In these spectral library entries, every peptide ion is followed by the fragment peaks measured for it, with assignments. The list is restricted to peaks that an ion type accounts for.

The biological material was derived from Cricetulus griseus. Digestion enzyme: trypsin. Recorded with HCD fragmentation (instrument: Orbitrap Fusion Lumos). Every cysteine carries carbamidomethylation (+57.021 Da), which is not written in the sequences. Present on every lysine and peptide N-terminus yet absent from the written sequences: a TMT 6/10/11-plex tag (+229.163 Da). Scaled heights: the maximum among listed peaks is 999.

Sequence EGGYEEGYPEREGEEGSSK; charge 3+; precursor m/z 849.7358
136.076 219 immonium Y
230.170 999 cleaved tag
331.218 182 a1
359.214 223 b1
376.277 163 y1
416.234 99 b2
463.306 97 y2
473.257 119 b3
550.341 71 y3
604.309 62 y9^2
607.361 251 y4
608.325 125 a4
636.320 114 b4
736.401 124 y5
737.364 61 a5
765.362 229 b5
865.450 57 y6
866.411 74 a6
894.405 181 b6
922.468 146 y7
951.427 323 b7
1051.509 117 y8
1086.494 303 a8
1096.476 106 b8-H2O
1114.490 198 b8
1115.494 218 b8 iso1
How sure: firm, 99%

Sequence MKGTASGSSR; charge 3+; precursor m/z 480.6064
158.092 167 y1-NH3
175.119 481 y1
230.170 999 cleaved tag
245.125 87 y2-NH3
333.216 76 a1
361.212 73 b1
438.772 92 b4^2
474.291 130 b5^2
474.603 86 p-H2O^3
493.236 79 y5
517.807 118 b6^2
540.304 95 y9^2
546.318 322 b7^2
564.274 78 y6
580.828 89 b8-H2O^2
589.834 145 b8^2
722.343 186 y8
How sure: firm, 99%

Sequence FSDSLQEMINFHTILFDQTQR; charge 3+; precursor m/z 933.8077
120.081 272 immonium F
175.119 177 y1
215.139 64 internal TI
228.134 59 internal IN
230.170 999 cleaved tag
239.114 67 internal HT
242.150 64 internal LQ
258.109 106 internal QE
285.135 74 internal FH
349.244 64 a1
377.240 119 b1
532.285 396 y4
579.298 278 b3
620.827 55 y10-H2O^2
647.312 72 y5
648.320 125 b4-H2O
666.330 512 b4
751.419 146 a5
779.415 354 b5
794.380 160 y6
907.470 551 b6
1008.521 81 a7
1020.548 225 y8
1036.517 610 b7
1103.591 56 y9-H2O
1121.596 319 y9
1167.558 305 b8
1258.656 150 y10
1280.642 88 b9
1394.683 106 b10
1405.729 70 y11
1519.765 104 y12
How sure: firm, 99%

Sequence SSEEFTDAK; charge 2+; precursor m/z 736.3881
217.082 24 internal SE
230.170 846 cleaved tag
289.207 114 a1
317.202 202 b1
376.240 89 a2
376.276 261 y1
386.224 23 b2-H2O
404.234 158 b2
447.313 999 y2
505.282 116 a3
515.266 24 b3-H2O
533.277 244 b3
562.340 149 y3
634.325 189 a4
662.319 500 b4
663.387 186 y4
727.382 208 p-H2O^2
781.393 154 a5
809.388 239 b5
810.456 227 y5
882.441 30 a6
892.424 36 b6-H2O
910.435 119 b6
921.487 29 y6-H2O
939.499 124 y6
1007.452 78 b7-H2O
1025.462 886 b7
1050.532 25 y7-H2O
1068.540 75 y7
1096.501 112 b8
1155.573 112 y8
How sure: firm, 99%

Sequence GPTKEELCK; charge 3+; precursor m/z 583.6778
230.170 999 cleaved tag
259.197 50 a1
287.192 109 b1
376.276 232 y1
421.778 44 b4^2
486.300 67 b5^2
536.307 179 y2
550.822 190 b6^2
607.364 60 b7^2
632.871 42 y6^2
649.391 158 y3
685.409 42 internal PTKE
731.921 159 y8^2
778.434 105 y4
907.476 106 y5
1100.638 46 b6
How sure: firm, 99%